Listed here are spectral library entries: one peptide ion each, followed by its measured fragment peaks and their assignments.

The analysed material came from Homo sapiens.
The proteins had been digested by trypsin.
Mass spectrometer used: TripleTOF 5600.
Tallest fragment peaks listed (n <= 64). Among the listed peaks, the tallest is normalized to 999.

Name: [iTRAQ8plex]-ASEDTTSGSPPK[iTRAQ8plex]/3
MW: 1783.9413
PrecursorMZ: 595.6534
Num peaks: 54
141.096 249
143.101 320
145.103 285
147.067 214
158.079 287
159.105 178
160.093 249
161.111 249
162.096 214
201.186 607
205.189 178
219.195 206
223.205 214
266.997 534
267.996 178
268.993 251
274.690 285 y2^2
281.061 178
305.211 249 tag ion
323.215 712 y3^2
355.069 320
357.072 427
376.265 394
404.277 214
423.240 142
451.316 652 y1
463.276 249 b2
547.361 142
548.370 999 y2
563.330 107
592.323 142 b3
642.328 71
645.415 572 y3
707.346 356 b4
732.454 71 y4
756.459 71
786.391 463
787.405 71
789.464 107 y5
790.399 71 b5-H2O
876.519 142 y6
884.492 71
884.551 38
885.436 194
885.519 146
1025.506 71 a8
1046.641 71
1053.492 71 b8
1122.501 107 b9-H2O
1140.474 71
1140.551 36 b9
1189.658 876
1189.761 360
1272.601 38
Conf.: 0.99

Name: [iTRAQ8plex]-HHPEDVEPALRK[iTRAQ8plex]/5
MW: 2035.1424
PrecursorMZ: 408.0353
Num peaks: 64
100.084 91
102.057 143
110.073 999 imm(H)
111.074 97
112.087 84 imm(R-NH3)
129.104 78
130.054 71
131.090 65
136.077 195
139.089 123
141.099 358
143.104 234
145.105 269
147.110 227
149.117 111
152.610 65
157.100 97
158.093 72
159.103 195
161.114 65
163.109 103
169.102 127
175.120 219
187.120 104
188.151 108
199.109 170
201.184 819
203.186 349
205.192 210
209.105 72
219.197 319
221.196 156
223.202 85
227.103 188
235.118 65
246.160 65
288.206 72
304.229 78
305.211 732 tag ion
323.222 217
342.134 541
346.150 78
403.217 78 b4^2
413.201 71
414.278 280 a1
420.241 65
434.254 170
440.277 86
442.270 679 b1
451.315 267 y1
456.295 210
461.180 65
496.269 104
510.268 65 b6^2
511.287 78
551.332 86 a2
579.328 252 b2
581.323 110
584.384 127
695.414 67
791.538 105 y4
837.504 65
888.591 448 y5
920.453 242 b5
Conf.: 0.99

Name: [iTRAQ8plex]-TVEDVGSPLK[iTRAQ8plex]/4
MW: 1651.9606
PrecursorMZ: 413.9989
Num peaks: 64
102.058 83
130.089 68
141.094 132
143.103 182
145.105 272
147.109 129
157.098 68
158.081 121
161.111 53
162.098 53
163.113 75
170.094 68
173.130 60
175.119 91
183.150 352
187.108 262
188.150 106
201.183 731
203.183 166
205.191 102
211.145 129
215.108 189
219.195 368
221.193 132
223.203 46
226.119 60
227.069 76
229.122 53
230.167 45
245.076 53
272.127 59
274.189 60 y2-NH3^2
280.136 68
304.224 98
305.209 187 tag ion
305.214 442
331.231 113 y3^2
362.229 181
366.200 53
374.241 91
376.244 56
388.249 584
392.248 144
406.258 196 b1
420.237 76
433.261 46
434.261 63
450.314 98
451.313 999 y1
452.323 93
459.333 68
487.315 99 b2-H2O
491.274 75
505.316 132 b2
506.287 260
508.347 114
564.398 222 y2
579.361 46
589.320 92
607.329 106
623.362 112
634.375 60 b3
661.456 197 y3
749.394 454 b4
Conf.: 0.99

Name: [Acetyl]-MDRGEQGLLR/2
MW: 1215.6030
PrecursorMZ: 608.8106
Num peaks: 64
104.053 30 imm(M)
136.076 62
139.088 24
141.096 21
143.105 33
145.108 32
146.064 63 a1
147.108 21
156.113 27
158.092 45 y1-NH3
163.105 24
173.086 18
174.059 57 b1
175.122 166 y1
199.113 15
199.180 24
201.183 72
203.186 15
207.034 21
219.196 30
221.196 15
229.124 15
230.118 15
255.109 40
257.095 21
259.099 83
271.179 28 y2-NH3
274.189 143
288.194 18
289.088 15 b2
305.222 31
312.127 21
356.224 21
418.293 15
420.236 18
433.275 24
441.285 15 y4-NH3
445.186 18 b3
451.315 84
458.304 18 y4
475.318 19
485.171 18
586.372 69 y5
599.815 18 precursor-H2O^2
614.373 21
620.360 40
626.270 18
631.252 38 b5
711.429 33
715.408 17 y6
772.428 57 y7
792.407 18
816.326 60 b7
871.470 18
901.417 76 a8
911.526 61
928.542 57 y8
929.421 69 b8
932.475 21
943.474 60
1014.518 57
1026.526 33 y9-NH3
1043.490 15
1216.615 999 precursor
Conf.: 0.99